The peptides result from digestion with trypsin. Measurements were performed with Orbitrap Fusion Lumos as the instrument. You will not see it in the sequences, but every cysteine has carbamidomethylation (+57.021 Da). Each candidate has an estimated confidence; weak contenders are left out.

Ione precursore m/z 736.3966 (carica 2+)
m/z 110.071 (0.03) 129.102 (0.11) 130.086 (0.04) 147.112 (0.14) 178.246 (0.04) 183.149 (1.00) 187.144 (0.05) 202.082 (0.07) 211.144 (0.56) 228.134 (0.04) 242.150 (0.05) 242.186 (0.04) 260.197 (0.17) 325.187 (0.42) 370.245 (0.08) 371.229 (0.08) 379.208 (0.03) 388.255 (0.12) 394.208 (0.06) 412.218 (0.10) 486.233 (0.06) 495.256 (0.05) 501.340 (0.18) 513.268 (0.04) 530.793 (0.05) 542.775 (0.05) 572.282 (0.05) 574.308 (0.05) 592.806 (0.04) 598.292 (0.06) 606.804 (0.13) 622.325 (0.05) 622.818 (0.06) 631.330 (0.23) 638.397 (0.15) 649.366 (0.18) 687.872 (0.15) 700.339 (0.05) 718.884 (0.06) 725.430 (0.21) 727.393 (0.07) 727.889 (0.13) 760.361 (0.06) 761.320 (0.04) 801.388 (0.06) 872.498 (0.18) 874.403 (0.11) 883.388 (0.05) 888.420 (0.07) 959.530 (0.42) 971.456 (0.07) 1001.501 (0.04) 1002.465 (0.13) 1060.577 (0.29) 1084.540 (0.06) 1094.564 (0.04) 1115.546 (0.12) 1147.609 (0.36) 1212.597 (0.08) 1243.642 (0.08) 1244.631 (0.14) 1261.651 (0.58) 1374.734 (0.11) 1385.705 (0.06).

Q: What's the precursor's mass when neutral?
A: Taking the proton mass 1.00728 off the m/z and then multiplying by 2 gives 1470.779 Da.

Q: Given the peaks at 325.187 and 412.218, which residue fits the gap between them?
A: For a gap of 87.031, the match is serine (S), with residue mass 87.032.

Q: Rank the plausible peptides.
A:
* PLNSTSFSHLQLK, 99%

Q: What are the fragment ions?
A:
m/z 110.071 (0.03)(H immonium) 129.102 (0.11)(y1-H2O+) 130.086 (0.04)(y1-NH3+) 147.112 (0.14)(y1+) 178.246 (0.04)(unassigned) 183.149 (1.00)(a2+) 187.144 (0.05)(unassigned) 202.082 (0.07)(internal NS) 211.144 (0.56)(b2+) 228.134 (0.04)(internal LN) 242.150 (0.05)(internal LQ) 242.186 (0.04)(y2-H2O+) 260.197 (0.17)(y2+) 325.187 (0.42)(b3+) 370.245 (0.08)(y3-H2O+) 371.229 (0.08)(y3-NH3+) 379.208 (0.03)(internal HLQ) 388.255 (0.12)(y3+) 394.208 (0.06)(b4-H2O+) 412.218 (0.10)(b4+) 486.233 (0.06)(b9++) 495.256 (0.05)(b5-H2O+) 501.340 (0.18)(y4+) 513.268 (0.04)(b5+) 530.793 (0.05)(y9++) 542.775 (0.05)(b10++) 572.282 (0.05)(unassigned) 574.308 (0.05)(y10++) 592.806 (0.04)(unassigned) 598.292 (0.06)(b11-NH3++) 606.804 (0.13)(b11++) 622.325 (0.05)(y11-H2O++) 622.818 (0.06)(y11-NH3++) 631.330 (0.23)(y11++) 638.397 (0.15)(y5+) 649.366 (0.18)(unassigned) 687.872 (0.15)(y12++) 700.339 (0.05)(unassigned) 718.884 (0.06)(unassigned) 725.430 (0.21)(y6+) 727.393 (0.07)(precursor-H2O++) 727.889 (0.13)(precursor-NH3++) 760.361 (0.06)(unassigned) 761.320 (0.04)(unassigned) 801.388 (0.06)(unassigned) 872.498 (0.18)(y7+) 874.403 (0.11)(unassigned) 883.388 (0.05)(unassigned) 888.420 (0.07)(unassigned) 959.530 (0.42)(y8+) 971.456 (0.07)(b9+) 1001.501 (0.04)(unassigned) 1002.465 (0.13)(unassigned) 1060.577 (0.29)(y9+) 1084.540 (0.06)(b10+) 1094.564 (0.04)(unassigned) 1115.546 (0.12)(unassigned) 1147.609 (0.36)(y10+) 1212.597 (0.08)(b11+) 1243.642 (0.08)(y11-H2O+) 1244.631 (0.14)(y11-NH3+) 1261.651 (0.58)(y11+) 1374.734 (0.11)(y12+) 1385.705 (0.06)(unassigned).

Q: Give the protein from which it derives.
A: TonB-dependent receptor (CLI71_08010, A0A2A6EEY0), residues 56 to 68 (other genes whose proteins hold it: 13).